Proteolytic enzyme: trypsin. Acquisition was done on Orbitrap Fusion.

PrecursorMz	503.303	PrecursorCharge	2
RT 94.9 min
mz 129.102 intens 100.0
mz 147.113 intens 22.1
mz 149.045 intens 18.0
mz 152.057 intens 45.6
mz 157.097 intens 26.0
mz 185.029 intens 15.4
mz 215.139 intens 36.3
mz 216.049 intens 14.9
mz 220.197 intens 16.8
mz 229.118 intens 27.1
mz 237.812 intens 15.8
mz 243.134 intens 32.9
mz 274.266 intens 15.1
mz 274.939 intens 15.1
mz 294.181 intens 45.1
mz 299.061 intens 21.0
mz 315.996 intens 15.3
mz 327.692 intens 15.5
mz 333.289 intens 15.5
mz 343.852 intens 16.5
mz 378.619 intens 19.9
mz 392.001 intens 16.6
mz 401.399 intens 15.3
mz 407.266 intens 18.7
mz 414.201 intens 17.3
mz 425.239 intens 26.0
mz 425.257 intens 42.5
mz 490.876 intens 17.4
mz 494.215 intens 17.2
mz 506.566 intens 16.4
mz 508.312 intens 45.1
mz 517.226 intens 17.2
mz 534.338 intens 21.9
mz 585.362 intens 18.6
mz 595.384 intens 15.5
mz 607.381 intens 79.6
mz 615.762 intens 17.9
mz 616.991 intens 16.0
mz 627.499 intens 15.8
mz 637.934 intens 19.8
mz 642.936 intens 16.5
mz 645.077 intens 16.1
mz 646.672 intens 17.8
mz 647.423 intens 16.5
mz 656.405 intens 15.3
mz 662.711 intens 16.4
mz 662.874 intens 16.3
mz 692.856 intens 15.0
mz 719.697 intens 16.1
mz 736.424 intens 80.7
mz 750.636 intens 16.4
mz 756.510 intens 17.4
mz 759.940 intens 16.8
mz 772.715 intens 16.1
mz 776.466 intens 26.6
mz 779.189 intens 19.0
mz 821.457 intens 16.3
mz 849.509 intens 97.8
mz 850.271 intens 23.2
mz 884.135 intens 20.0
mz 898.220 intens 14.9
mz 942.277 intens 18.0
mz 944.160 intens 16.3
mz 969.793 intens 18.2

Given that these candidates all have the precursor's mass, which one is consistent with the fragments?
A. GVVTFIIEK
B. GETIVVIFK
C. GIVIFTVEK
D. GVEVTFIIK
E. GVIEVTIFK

Candidate E: GVIEVTIFK.

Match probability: 99%
Peak assignments: 129.102 [a2] | 849.509 [y7] | 736.424 [y6] | 607.381 [y5] | 508.312 [y4] | 294.181 [y2] | 425.257 [y7++] | 157.097 [b2] | 147.113 [y1] | 407.266 [y3]